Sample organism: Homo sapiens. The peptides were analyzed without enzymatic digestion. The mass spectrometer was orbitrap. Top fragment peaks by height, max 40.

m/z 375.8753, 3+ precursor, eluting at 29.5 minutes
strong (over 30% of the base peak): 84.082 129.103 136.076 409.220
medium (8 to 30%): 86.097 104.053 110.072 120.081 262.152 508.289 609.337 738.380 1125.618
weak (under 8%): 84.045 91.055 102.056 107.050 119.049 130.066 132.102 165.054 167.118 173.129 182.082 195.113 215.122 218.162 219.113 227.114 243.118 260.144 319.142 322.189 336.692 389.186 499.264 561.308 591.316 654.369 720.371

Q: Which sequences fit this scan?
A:
1) KMKETVSRF - 99%

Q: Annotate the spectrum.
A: K-NH3 immonium = 84.082; y(3) = 409.220; y(4) = 508.289; precursor = 1125.618; y(6) = 738.380; y(5) = 609.337; F immonium = 120.081; M immonium = 104.053; b(2) = 260.144; y(6)-H2O = 720.371; E-H2O immonium = 84.045; internal-MKE = 389.186; E immonium = 102.056; y(8)++ = 499.264; b(2)-NH3 = 243.118; y(2) = 322.189